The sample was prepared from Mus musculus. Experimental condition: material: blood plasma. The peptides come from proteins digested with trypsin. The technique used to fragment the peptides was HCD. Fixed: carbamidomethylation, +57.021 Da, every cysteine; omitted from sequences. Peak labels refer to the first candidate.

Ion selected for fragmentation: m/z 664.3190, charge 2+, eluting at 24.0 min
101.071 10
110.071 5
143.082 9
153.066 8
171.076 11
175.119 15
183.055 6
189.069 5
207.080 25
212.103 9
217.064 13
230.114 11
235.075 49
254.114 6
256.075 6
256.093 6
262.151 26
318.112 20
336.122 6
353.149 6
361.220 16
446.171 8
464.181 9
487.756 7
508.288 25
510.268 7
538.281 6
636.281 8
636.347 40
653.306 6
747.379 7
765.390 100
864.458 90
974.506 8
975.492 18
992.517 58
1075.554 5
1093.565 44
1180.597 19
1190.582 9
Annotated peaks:
- 175.119: y1+ +R
- 262.151: y2+ +S
- 361.220: y3+ +V
- 508.288: y4+ +F
- 636.347: y5+ +Q
- 765.390: y6+ +E
- 864.458: y7+ +V
- 992.517: y8+ +Q
- 1093.565: y9+ +T
- 1180.597: y10+ +S
- 235.075: b2+ +M[Oxidation]S
- 336.122: b3+ +T
- 464.181: b4+ +Q
- 747.379: y6-H2O+
- 974.506: y8-H2O+
- 975.492: y8-NH3+
- 487.756: y8-H2O++
- 1075.554: y9-H2O+
- 538.281: y9-H2O++
- 171.076: b2-CH4SO+
- 217.064: b2-H2O+
- 318.112: b3-H2O+
- 446.171: b4-H2O+
- 207.080: a2+
- 212.103: TQ-H2O internal
- 230.114: TQ internal
- 101.071: Imm-Q
Plausible peptides:
#1 M[Oxidation]STQVEQFVSR (0.99)
Modifications: oxidation on M1
Bond coverage: 10 of 10
Protein: Apolipoprotein B-100 (Apob, E9Q414)
Neutral mass: 1326.623 Da